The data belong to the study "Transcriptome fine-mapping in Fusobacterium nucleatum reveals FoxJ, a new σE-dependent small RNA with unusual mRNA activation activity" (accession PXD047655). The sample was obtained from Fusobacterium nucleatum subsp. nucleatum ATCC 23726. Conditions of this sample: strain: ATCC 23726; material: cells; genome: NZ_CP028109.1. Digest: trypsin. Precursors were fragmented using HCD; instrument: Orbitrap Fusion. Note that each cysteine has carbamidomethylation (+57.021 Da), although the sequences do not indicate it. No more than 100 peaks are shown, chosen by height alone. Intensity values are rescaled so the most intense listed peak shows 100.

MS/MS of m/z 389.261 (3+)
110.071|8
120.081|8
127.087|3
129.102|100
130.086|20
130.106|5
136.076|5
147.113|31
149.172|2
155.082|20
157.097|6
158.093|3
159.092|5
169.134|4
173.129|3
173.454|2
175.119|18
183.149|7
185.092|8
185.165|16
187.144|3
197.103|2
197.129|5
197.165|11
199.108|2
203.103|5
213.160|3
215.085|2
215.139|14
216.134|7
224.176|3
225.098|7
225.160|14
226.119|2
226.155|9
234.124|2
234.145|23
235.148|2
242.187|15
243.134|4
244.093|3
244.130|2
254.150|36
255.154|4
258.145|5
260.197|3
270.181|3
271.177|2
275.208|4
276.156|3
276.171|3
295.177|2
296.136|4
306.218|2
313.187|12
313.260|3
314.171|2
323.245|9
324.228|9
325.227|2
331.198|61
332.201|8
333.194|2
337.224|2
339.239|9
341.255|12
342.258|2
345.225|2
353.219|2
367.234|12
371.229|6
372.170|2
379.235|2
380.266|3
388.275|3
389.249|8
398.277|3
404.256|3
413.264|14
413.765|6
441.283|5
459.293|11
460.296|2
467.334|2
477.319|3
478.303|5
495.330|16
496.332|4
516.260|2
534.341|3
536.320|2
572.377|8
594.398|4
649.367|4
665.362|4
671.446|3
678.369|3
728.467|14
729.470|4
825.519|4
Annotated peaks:
| m/z | ion |
|---|---|
| 147.113 | y1 |
| 234.145 | y2 |
| 331.198 | y3 |
| 459.293 | y4 |
| 572.377 | y5 |
| 671.446 | y6 |
| 728.467 | y7 |
| 825.519 | y8 |
| 413.264 | y8²⁺ |
| 242.187 | b2 |
| 341.255 | b3 |
| 495.330 | b5 |
| 594.398 | b6 |
| 129.102 | y1-H2O |
| 130.086 | y1-NH3 |
| 216.134 | y2-H2O |
| 313.187 | y3-H2O |
| 314.171 | y3-NH3 |
| 157.097 | y3-H2O²⁺ |
| 441.283 | y4-H2O |
| 404.256 | y8-H2O²⁺ |
| 224.176 | b2-H2O |
| 225.160 | b2-NH3 |
| 323.245 | b3-H2O |
| 324.228 | b3-NH3 |
| 477.319 | b5-H2O |
| 478.303 | b5-NH3 |
| 313.260 | a3 |
| 467.334 | a5 |
| 127.087 | int PG-CO |
| 155.082 | int PG |
| 169.134 | int VP-CO |
| 185.092 | int PS |
| 185.165 | int LV-CO |
| 197.129 | int VP |
| 213.160 | int LV |
| 226.155 | int KP |
| 254.150 | int VPG |
| 270.181 | int GVL |
| 339.239 | int LKP |
| 353.219 | int VPGV |
| 367.234 | int LVPG |
| 398.277 | int GVLK |
| 130.106 | y1-H2O M+1 |
| 235.148 | y2 M+1 |
| 255.154 | int VPG M+1 |
| 332.201 | y3 M+1 |
| 342.258 | b3 M+1 |
| 413.765 | y8²⁺ M+1 |
| 460.296 | y4 M+1 |
| 496.332 | b5 M+1 |
| 729.470 | y7 M+1 |
What it could be:
- KLVPGVLKPSK (0.99)
PTMs: none; Theoretical neutral mass: 1164.7594 Da; Matched intensity: 75%; Organism: Fusobacterium nucleatum; Precursor neutral mass: 1164.761 Da; Order not fixed by the main ion series: K1-L2